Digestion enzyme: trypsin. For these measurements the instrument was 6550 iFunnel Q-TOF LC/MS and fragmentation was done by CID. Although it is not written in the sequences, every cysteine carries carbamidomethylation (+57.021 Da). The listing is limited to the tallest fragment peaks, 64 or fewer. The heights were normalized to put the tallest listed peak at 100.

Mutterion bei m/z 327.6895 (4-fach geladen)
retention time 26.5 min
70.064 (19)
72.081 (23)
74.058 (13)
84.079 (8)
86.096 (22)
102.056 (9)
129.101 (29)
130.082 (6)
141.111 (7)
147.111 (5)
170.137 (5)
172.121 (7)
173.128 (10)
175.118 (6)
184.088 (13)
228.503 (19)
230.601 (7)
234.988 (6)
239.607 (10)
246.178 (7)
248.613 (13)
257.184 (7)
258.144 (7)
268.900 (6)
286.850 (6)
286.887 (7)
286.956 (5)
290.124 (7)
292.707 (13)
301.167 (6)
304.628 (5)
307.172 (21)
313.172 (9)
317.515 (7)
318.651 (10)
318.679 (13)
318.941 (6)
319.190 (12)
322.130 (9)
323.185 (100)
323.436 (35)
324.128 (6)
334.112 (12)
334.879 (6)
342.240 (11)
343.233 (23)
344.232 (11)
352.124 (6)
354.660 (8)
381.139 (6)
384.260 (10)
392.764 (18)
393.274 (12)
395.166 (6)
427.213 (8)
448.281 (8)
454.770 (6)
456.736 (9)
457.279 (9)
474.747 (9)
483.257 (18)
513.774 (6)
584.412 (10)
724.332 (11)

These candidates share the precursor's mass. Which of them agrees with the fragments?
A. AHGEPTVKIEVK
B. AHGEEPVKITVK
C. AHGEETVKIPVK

Answer: C
The matched b and y ions number 3 for A, 4 for B and 12 for C.

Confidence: 0.99
Matched peaks: imm. P at 70.064, imm. V at 72.081, imm. L/I at 86.096, imm. E at 102.056, y1-H2O at 129.101, y1 at 147.111, y3++ at 172.121, y6+++ at 228.503, y2 at 246.178, y5++ at 292.707, precursor-H2O++++ at 323.185, precursor-NH3++++ at 323.436, internal HGE at 324.128, y6++ at 342.240, y3 at 343.233, y7-NH3++ at 384.260, y7++ at 392.764, b4 at 395.166, y8-H2O++ at 448.281, b9-NH3++ at 474.747, b9++ at 483.257, y5 at 584.412, b7 at 724.332